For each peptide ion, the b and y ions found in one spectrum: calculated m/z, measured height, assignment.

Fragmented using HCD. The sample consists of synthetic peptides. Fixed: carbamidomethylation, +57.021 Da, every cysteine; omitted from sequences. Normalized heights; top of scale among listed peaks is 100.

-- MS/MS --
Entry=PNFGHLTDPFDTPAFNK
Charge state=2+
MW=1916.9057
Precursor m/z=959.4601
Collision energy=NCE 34
m/z intensité attribution
147.113 52.44 y1
212.103 67.19 b2
261.156 96.44 y2
359.171 27.81 b3
408.224 46.39 y3
416.193 12.92 b4
479.261 13.07 y4
553.252 66.11 b5
576.314 100.00 y5
621.283 17.05 b11^2
666.336 61.52 b6
677.362 50.15 y6
767.383 20.78 b7
792.389 38.67 y7
882.410 81.54 b8
1036.510 82.32 y9
1126.532 13.42 b10
1151.537 13.85 y10
1241.559 27.64 b11
1252.584 23.05 y11
1342.606 15.82 b12

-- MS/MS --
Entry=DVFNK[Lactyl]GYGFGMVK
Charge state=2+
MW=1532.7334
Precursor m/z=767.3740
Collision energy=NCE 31
m/z intensité attribution
147.113 29.20 y1
215.103 48.71 b2
246.181 27.08 y2
362.171 12.65 b3
377.222 9.80 y3
434.243 32.13 y4
476.214 7.37 b4
477.222 5.96 b8^2
529.771 5.55 y9^2
581.312 14.42 y5
586.792 2.99 y10^2
638.333 44.65 y6
660.326 4.53 y11^2
676.330 20.13 b5
733.352 0.98 b6
801.396 24.50 y7
858.418 100.00 y8
953.436 1.31 b8
1058.534 32.32 y9
1100.505 0.27 b9
1172.577 28.37 y10
1319.645 8.00 y11

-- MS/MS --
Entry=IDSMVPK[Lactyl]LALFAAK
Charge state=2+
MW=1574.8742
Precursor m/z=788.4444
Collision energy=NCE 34
m/z intensité attribution
147.113 30.71 y1
218.150 11.30 y2
229.118 44.07 b2
316.150 74.37 b3
367.234 14.56 y7^2
422.218 6.15 b7^2
436.255 18.16 y4
620.377 15.88 y6
643.312 6.58 b6
679.873 71.44 b12^2
733.461 14.99 y7
933.577 17.31 y8
1287.702 5.63 b11
1358.739 100.00 b12

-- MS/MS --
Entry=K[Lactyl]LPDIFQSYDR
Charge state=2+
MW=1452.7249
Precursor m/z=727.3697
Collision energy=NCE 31
m/z intensité attribution
175.119 21.88 y1
290.146 1.95 y2
314.207 19.53 b2
408.188 3.17 y6^2
411.260 0.96 b3
453.209 4.50 y3
464.730 0.56 y7^2
522.243 0.86 y8^2
540.241 6.87 y4
570.770 24.57 y9^2
582.800 1.89 b9^2
627.312 3.09 y10^2
639.371 0.58 b5
668.300 12.27 y5
786.440 0.90 b6
815.368 17.58 y6
928.452 20.07 y7
1043.479 9.11 y8
1140.532 100.00 y9
1253.616 0.72 y10
1279.620 0.34 b10